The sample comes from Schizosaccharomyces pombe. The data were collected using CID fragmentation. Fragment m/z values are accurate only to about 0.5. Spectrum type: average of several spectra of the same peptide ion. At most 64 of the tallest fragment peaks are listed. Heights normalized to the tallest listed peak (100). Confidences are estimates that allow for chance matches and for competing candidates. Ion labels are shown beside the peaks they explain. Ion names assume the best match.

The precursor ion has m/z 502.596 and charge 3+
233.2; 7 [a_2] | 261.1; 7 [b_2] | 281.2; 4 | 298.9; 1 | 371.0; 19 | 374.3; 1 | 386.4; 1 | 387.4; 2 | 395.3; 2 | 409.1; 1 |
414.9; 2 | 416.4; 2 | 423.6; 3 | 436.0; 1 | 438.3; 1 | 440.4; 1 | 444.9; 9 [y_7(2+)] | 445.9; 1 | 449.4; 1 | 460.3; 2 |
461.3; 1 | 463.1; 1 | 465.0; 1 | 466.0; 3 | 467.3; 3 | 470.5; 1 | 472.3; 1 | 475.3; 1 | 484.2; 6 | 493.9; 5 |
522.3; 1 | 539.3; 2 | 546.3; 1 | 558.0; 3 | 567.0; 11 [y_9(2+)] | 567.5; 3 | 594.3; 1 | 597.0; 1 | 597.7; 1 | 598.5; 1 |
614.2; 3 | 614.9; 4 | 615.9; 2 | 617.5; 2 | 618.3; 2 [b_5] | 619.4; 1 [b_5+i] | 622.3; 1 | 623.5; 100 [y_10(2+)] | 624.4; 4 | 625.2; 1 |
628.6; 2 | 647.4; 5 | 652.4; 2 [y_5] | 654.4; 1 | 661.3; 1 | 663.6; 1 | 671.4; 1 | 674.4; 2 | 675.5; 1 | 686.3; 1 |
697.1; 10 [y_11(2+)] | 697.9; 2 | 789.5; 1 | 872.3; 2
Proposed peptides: {"LFLEDVHNTYVR": "near certain"}
Chemical formula: C69H104N18O20 | Calculated monoisotopic mass: 1504.7674 Da | Intensity explained: 55% | Cleavages seen: 5 of 11 | From protein: Hsp90 co-chaperone Cdc37 (cdc37, O94740) | Position in protein: 338-349